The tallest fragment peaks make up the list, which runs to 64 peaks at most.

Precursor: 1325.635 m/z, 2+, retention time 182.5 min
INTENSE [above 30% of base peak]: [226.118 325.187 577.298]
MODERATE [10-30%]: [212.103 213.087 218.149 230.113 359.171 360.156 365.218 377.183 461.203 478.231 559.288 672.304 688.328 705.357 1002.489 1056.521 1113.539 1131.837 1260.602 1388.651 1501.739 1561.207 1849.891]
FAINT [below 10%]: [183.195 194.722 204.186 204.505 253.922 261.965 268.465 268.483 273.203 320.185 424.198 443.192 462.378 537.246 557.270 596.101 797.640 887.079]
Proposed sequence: QTFTPQVMTDIGAFGGFFQPDFAK [99%]
Mods: none; Cleavages seen: 12 of 23; Taxon: Chlorobaculum tepidum
Labelled peaks:
mz,ion
218.149,y2
365.218,y3
577.298,y5
705.357,y6
1056.521,y9
1113.539,y10
1260.602,y11
1388.651,y13
1501.739,y14
230.113,b2
377.183,b3
478.231,b4
559.288,y5-18
688.328,y6-17
212.103,b2-18
213.087,b2-17
359.171,b3-18
360.156,b3-17
461.203,b4-17
557.270,b5-18
226.118,internal-PQ
325.187,internal-PQV
672.304,internal-PQVMTD

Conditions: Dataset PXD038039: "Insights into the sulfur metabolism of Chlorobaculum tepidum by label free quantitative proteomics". The sample analysed here came from Chlorobaculum tepidum TLS. The sample: material: whole cell lysate; time: 40 hours post incubation. The peptides come from proteins digested with trypsin. Note that fragmentation was by HCD.